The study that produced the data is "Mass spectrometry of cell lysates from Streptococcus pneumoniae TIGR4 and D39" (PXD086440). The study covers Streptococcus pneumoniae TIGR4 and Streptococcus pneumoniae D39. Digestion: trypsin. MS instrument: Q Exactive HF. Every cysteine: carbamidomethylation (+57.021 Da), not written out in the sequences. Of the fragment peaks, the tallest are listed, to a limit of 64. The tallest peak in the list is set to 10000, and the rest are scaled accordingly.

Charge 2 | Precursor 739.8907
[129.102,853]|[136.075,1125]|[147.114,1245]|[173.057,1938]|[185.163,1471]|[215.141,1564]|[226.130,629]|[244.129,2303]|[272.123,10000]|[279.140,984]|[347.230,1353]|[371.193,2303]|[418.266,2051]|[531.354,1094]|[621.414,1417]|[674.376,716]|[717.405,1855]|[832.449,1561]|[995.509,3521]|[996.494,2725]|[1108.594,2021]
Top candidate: DGVVIYDGELASLK
Match confidence: 0.99
Mods: none | Chemical formula: C66H107N15O23 | Calculated mass: 1477.7664 Da | Intensity explained: 78% | Bond coverage: 10 of 13 | Residues whose order the peaks leave open: D1-G2, G8-E9, S12-L13
Fragment assignments:
[129.102,853] = y1-H2O|[136.075,1125] = Y immonium|[147.114,1245] = y1|[173.057,1938] = b2|[185.163,1471] = ?|[215.141,1564] = ?|[226.130,629] = ?|[244.129,2303] = a3|[272.123,10000] = b3|[279.140,984] = ?|[347.230,1353] = y3|[371.193,2303] = b4|[418.266,2051] = y4|[531.354,1094] = y5|[621.414,1417] = ?|[674.376,716] = ?|[717.405,1855] = y7|[832.449,1561] = y8|[995.509,3521] = y9|[996.494,2725] = ?|[1108.594,2021] = y10